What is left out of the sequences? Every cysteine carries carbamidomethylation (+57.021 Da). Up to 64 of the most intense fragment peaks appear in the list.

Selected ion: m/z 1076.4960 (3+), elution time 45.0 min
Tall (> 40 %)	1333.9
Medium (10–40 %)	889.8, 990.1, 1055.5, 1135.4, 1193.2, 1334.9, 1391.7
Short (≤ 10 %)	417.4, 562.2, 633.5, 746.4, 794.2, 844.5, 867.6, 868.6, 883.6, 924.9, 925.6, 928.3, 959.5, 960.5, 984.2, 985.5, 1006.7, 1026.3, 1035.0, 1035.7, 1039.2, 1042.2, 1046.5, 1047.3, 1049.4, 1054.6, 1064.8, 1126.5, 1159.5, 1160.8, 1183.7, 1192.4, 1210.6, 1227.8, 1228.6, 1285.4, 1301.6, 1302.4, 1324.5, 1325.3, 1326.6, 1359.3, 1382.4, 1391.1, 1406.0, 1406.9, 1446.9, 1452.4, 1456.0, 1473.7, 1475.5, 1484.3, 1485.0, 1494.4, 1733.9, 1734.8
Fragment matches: 417.4 y4; 1227.8 y11; 1326.6 y12; 1733.9 y15; 867.6 y15(2+); 924.9 y16(2+); 1006.7 y17(2+); 1035.0 y18(2+); 1135.4 y20(2+); 1285.4 y23(2+); 1333.9 y24(2+); 889.8 y24(3+); 1391.1 y25(2+); 1456.0 y26(2+); 1484.3 y27(2+); 990.1 y27(3+); 562.2 b5; 844.5 b8; 959.5 b9; 1406.0 b25(2+); 1183.7 y21-H2O(2+); 1054.6 b10-H2O; 1055.5 b10-NH3; 960.5 b9+i; 1228.6 y11+i; 1734.8 y15+i
Best candidate: LFGEDPNADLSGYDFLM(ox)VQDTHLTDAAQK
Posterior probability: 0.99
PTMs: oxidation on M17
Elemental formula: C141H211N35O50S
Theoretical neutral mass: 3226.4765 Da
Mass error: -3.2 ppm
Intensity explained: 63%
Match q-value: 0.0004
Specificity: one end was not made by the enzyme
Order not fixed by the main ion series: L1-F2, N7-A8, L10-S11, F15-M17, Q19-D25, A26-K29

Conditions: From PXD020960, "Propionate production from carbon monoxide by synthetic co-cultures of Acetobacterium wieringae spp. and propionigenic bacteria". The study covers Acetobacterium wieringae and Anaerotignum neopropionicum DSM 3847. Conditions of this sample: strain: Acetobacterium wieringae strain JM + Anaerotignum neopropionicum DSM 3847; material: cell pellet; treatment: carbon monoxide with 20 mM acetate; medium: basal medium with 1 mM formate, 0.1 g/L yeast extract, 20 mM acetate, CO/N2/CO2 (50:30:20) headspace; time: day 15; extract: SDS lysate, in-gel trypsin digest; fraction: gel slice 1. Proteins were proteolysed with trypsin. The spectra come from LTQ Orbitrap, and fragmentation was by CID. Fragment masses are of low resolution, good to about 0.5 m/z.